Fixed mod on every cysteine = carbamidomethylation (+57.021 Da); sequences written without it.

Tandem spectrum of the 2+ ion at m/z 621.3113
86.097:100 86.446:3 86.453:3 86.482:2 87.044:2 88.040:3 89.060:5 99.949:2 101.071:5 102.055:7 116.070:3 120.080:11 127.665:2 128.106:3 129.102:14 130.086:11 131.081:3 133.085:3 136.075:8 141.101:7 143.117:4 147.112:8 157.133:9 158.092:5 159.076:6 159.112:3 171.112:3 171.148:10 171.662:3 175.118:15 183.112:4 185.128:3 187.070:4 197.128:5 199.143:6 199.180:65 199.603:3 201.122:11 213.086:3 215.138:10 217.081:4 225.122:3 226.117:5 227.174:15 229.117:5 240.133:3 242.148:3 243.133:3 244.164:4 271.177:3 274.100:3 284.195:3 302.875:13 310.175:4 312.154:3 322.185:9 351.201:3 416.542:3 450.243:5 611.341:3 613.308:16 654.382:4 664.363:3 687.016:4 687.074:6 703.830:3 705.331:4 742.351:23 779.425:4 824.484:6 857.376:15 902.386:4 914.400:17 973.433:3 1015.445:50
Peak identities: {"175.118": "y1", "322.185": "y2", "450.243": "y3", "613.308": "y4", "742.351": "y5", "857.376": "y6", "914.400": "y7", "1015.445": "y8", "227.174": "b2", "158.092": "y1-NH3", "199.180": "a2", "131.081": "internal TG-CO", "159.076": "internal TG", "197.128": "internal IT-H2O", "215.138": "internal IT", "86.097": "imm(L/I)", "101.071": "imm(Q)", "102.055": "imm(E)", "120.080": "imm(F)", "136.075": "imm(Y)"}
Leading candidate: LITGN[Deamidated]EYQFR
Conf.: 99%
PTMs: deamidation on N5 | Error: -0.6 ppm | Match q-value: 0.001 | Protein: Titin (Ttn, A2ASS6) | Location: 29905-29914 | Measured neutral mass: 1240.608 Da

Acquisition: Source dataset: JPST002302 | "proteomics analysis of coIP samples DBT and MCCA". The sample is from Mus musculus. Sample conditions: genotype: wild type; treatment: anti-MCCA antibody pull-down. Peptides were generated by digestion with trypsin. Acquired on Q Exactive with HCD.